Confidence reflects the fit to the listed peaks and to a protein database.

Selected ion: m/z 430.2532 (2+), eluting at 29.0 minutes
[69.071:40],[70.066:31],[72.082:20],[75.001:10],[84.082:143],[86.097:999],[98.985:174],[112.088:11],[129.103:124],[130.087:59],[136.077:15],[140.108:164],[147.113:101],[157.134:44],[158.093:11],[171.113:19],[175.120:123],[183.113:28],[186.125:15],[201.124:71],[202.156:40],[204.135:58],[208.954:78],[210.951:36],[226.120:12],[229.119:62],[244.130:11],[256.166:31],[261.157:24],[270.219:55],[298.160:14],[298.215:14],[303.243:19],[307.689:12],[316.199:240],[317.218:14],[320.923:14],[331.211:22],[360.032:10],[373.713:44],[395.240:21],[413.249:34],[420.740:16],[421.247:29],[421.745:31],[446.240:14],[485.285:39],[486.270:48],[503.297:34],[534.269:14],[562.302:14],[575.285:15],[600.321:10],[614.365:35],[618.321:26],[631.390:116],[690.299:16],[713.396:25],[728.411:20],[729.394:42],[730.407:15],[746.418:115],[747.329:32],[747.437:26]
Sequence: IDTRLNK
How sure: 99%
Alternatives: none in contention
Modified residues: none | Theoretical neutral mass: 858.4923 Da | Error: -0.5 ppm | Cleavages seen: 5 of 6 | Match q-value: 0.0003 | From protein: Large ribosomal subunit protein eL31 (RPL31, P62899) | Position in protein: 64-70 | Protein's organism: Homo sapiens | Neutral mass: 858.492 Da | Stretches of unproven order: T3-R4
Assigned peaks: 147.113 [y1], 261.157 [y2], 631.390 [y5], 316.199 [y5^2], 746.418 [y6], 373.713 [y6^2], 229.119 [b2], 486.270 [b4], 713.396 [b6], 129.103 [y1-H2O], 130.087 [y1-NH3], 244.130 [y2-NH3], 614.365 [y5-NH3], 307.689 [y5-NH3^2], 728.411 [y6-H2O], 729.394 [y6-NH3], 201.124 [a2], 421.247 [parent-H2O^2], 421.745 [parent-NH3^2], 485.285 [internal TRLN], 84.082 [imm. K-NH3], 86.097 [imm. L/I], 112.088 [imm. R-NH3]

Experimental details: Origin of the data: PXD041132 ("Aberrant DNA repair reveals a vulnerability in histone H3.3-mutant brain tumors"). Origin (species): Homo sapiens. Experimental condition: strain: U2OS; material: cells (histone gel bands from total extract). The digest was prepared with trypsin. Precursors were fragmented using HCD; instrument: Q Exactive HF.